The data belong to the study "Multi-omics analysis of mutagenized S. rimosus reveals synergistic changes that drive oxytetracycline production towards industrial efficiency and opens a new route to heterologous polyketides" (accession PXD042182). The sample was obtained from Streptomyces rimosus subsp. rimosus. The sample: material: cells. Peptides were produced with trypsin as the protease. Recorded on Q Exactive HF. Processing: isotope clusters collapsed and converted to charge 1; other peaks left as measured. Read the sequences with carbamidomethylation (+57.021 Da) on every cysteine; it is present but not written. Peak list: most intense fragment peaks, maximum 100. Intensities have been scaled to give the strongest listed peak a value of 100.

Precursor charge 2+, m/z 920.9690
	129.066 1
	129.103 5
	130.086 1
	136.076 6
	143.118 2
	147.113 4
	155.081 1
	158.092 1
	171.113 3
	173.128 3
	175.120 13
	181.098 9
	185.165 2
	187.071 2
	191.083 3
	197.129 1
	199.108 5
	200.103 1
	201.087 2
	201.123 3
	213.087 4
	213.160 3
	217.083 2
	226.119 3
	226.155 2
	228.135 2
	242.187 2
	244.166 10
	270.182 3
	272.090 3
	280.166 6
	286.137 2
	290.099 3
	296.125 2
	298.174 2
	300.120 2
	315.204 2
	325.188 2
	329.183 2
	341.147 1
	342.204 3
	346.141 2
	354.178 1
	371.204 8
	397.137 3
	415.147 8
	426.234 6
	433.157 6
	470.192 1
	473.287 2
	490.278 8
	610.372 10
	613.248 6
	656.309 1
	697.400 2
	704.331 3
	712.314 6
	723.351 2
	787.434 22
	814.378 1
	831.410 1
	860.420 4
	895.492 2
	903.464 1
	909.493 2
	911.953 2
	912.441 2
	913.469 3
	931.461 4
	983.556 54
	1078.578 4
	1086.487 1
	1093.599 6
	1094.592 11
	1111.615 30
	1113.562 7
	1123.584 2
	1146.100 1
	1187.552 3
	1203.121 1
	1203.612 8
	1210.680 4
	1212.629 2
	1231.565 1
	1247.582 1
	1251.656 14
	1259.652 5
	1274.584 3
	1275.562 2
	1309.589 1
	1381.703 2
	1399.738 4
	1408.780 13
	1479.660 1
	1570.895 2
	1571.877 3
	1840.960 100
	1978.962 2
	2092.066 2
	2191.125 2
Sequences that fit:
1. (ac)-TSSDPTVQPVPTSVVER | 90%
Modified residues: acetylation on the N-terminus; Molecular formula: C78H129N21O30; Explained intensity: 37%; Backbone bonds with an ion: 6 of 16; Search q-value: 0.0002; Species: Streptomyces rimosus; Neutral mass: 1839.923 Da
Interpreted peaks:
ion	m/z
y9	983.556
y10	1111.615
y7	787.434
y1	175.120
y13	1408.780
y10-NH3	1094.592
b4-H2O	415.147
int PTVQ	426.234
y10-H2O	1093.599
b6-H2O	613.248
b4	433.157
b7-H2O	712.314
y11	1210.680
b2-H2O	213.087
int SSD	290.099
int SSD-H2O	272.090
b3-H2O	300.120
int VQP	325.188
int TVQ	329.183
y1-NH3	158.092